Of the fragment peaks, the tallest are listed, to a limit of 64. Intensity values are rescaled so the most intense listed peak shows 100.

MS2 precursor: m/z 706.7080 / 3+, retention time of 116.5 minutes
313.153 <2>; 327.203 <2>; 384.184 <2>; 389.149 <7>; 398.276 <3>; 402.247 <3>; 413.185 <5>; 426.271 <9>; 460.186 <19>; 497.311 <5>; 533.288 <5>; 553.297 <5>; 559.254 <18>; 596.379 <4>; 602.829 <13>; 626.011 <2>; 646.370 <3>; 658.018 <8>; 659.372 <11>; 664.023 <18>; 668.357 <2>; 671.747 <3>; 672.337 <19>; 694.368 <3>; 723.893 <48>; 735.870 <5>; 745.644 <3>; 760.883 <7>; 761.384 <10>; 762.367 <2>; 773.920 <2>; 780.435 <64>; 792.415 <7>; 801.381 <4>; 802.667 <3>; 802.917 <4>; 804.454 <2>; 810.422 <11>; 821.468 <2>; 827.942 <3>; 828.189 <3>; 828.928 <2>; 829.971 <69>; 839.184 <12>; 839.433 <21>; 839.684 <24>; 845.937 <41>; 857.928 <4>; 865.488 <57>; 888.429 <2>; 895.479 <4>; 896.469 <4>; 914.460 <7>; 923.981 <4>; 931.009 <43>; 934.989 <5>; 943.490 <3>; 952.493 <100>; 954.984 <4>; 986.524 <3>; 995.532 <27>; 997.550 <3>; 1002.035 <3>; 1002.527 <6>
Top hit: GAEMAVLELVELGESLSSKR (90%)
Formula: C90H156N24O32S
Explained intensity: 54%
Bond coverage: 9 of 19
Measured neutral mass: 2117.102 Da
Residues the ladder does not order: G1-A2, E11-R20
Fragment matches: 389.15 b4 | 460.19 b5 | 553.30 y10²⁺ | 559.25 b6 | 602.83 y11²⁺ | 659.37 y12²⁺ | 664.02 y18³⁺ | 672.34 b7 | 723.89 y13²⁺ | 780.44 y14²⁺ | 801.38 b8 | 829.97 y15²⁺ | 865.49 y16²⁺ | 914.46 b9 | 931.01 y17²⁺ | 986.52 y18-H2O²⁺ | 995.53 y18²⁺

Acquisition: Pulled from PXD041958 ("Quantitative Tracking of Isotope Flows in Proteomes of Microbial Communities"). Proteins were subjected to digestion with trypsin. The peptide ions were fragmented by CID; the mass spectrometer was LTQ Orbitrap Velos.